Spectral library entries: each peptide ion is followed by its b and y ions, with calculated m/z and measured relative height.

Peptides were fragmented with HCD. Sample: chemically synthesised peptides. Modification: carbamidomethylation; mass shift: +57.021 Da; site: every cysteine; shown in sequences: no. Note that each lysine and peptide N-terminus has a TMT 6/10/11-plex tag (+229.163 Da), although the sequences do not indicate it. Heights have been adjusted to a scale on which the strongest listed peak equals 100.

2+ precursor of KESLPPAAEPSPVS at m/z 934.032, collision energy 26
205.118 2 y2
302.171 80 y3
389.203 9 y4
486.256 74 y5
587.428 5 b1
591.368 15 b7^2
615.298 7 y6
626.887 23 b8^2
686.336 3 y7
691.408 100 b9^2
716.471 6 b2
739.935 21 b10^2
783.451 55 b11^2
803.503 10 b3
831.977 3 b12^2
854.425 4 y9
881.511 37 b13^2
916.587 75 b4
951.478 32 y10
1013.640 4 b5
1181.729 10 b7
1252.767 16 b8
1381.809 56 b9
1565.894 9 b11

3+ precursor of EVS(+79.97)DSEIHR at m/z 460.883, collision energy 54
156.593 11 y2^2
175.119 100 y1
312.178 35 y2
359.213 89 b1
425.262 18 y3
458.281 12 b2
554.305 4 y4
641.337 3 y5

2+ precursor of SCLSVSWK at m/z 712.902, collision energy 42
317.202 63 b1
376.276 93 y1
477.233 88 b2
590.317 48 b3
649.387 77 y3
677.349 100 b4
776.417 28 b5
835.488 28 y5
863.449 24 b6
948.572 6 y6
1049.529 2 b7
1108.602 3 y7

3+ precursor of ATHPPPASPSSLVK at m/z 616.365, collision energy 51
270.161 11 b3^2
301.207 73 b1
318.687 6 b4^2
376.276 49 y1
402.255 100 b2
475.344 28 y2
539.314 79 b3
588.428 10 y3
636.367 1 b4
675.460 9 y4
762.492 8 y5
859.545 6 y6
946.577 2 y7
1017.614 1 y8
1114.667 1 y9

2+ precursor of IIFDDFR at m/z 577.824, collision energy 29
175.119 4 y1
322.187 100 y2
343.254 8 b1
437.214 9 y3
456.338 5 b2
603.407 2 b3
699.310 1 y5
718.434 12 b4
812.394 4 y6
833.461 69 b5
980.529 2 b6